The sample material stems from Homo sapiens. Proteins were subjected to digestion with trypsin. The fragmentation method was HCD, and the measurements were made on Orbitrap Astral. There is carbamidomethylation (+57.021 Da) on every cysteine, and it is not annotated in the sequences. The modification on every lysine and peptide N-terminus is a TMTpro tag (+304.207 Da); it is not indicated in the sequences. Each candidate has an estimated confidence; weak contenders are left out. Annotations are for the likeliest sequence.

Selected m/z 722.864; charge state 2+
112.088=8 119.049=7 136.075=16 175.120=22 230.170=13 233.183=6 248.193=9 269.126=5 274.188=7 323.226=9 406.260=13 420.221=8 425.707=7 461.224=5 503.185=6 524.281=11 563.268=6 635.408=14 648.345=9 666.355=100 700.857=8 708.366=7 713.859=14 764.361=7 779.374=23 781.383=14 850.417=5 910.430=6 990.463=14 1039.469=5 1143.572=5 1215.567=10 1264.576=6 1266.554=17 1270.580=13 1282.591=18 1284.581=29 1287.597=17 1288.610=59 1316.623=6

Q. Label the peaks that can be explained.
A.
175.120  y1 +R
274.188  y2 +V
524.281  y4 +SY
666.355  y6 +AA
781.383  y7 +D
910.430  y8 +E
1039.469  y9 +E
406.260  b1 +T
779.374  b4 +EED
850.417  b5 +A
420.221  y3-NH3
648.345  y6-H2O
764.361  y7-NH3
990.463  b7-H2O
713.859  prec-H2O++
112.088  imm(R-NH3)
136.075  imm(Y)

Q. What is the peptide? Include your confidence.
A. TEEDAASYVR (confidence 99%)